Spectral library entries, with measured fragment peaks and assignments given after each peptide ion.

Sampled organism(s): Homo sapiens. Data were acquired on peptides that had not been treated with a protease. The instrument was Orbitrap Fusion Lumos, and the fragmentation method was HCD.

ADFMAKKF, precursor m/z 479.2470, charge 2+
[120.081, 100] imm(F),[129.102, 57]
[141.066, 22],[159.076, 24] a2
[159.113, 10],[166.086, 21] y1
[171.113, 16],[187.071, 22] b2
[200.139, 27] int. AK,[203.118, 9]
[235.108, 14] int. DF-28,[242.150, 15]
[244.165, 7],[251.121, 19] int. FM-28
[257.197, 14] int. KK,[263.102, 6] int. DF
[279.116, 8] int. FM,[294.181, 34] y2
[312.680, 6] y5^2,[328.234, 9] int. AKK
[331.180, 6] int. MAK,[334.139, 25] b3
[334.727, 14],[350.153, 6] int. FMA
[371.172, 6],[386.214, 47] y6^2
[394.142, 6] int. DFM,[422.276, 15] y3
[427.701, 7],[443.728, 23] y7^2
[459.276, 10] int. MAKK,[465.180, 7] b4
[492.782, 7],[493.314, 42] y4
[541.309, 48],[606.344, 11]
[624.354, 51] y5,[771.422, 26] y6
[810.414, 11],[886.450, 10] y7
Est. probability: 99%

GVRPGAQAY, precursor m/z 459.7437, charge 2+
[110.071, 29],[129.102, 24] a2
[136.076, 40] imm(Y),[155.082, 6] int. PG
[157.097, 4] b2,[165.055, 32]
[175.119, 10],[182.081, 86] y1
[201.123, 7],[207.113, 5]
[253.095, 8],[253.118, 31] y2
[255.661, 8],[269.658, 8] b6^2
[278.172, 11],[313.198, 26] b3
[333.688, 23] b7^2,[346.695, 5]
[354.177, 7] int. PGAQ,[369.206, 19] b8^2
[399.247, 4],[467.272, 5] b5
[495.835, 4],[510.278, 8]
[510.316, 12] a6,[538.310, 36] b6
[555.336, 19],[606.288, 6] y6
[630.268, 5],[638.376, 32] a7
[664.377, 5],[665.381, 18]
[666.369, 100] b7,[692.385, 12]
[709.411, 65] a8,[720.381, 10] b8-17
[737.406, 60] b8,[762.390, 10] y7
[779.408, 6],[780.408, 36]
Est. probability: 99%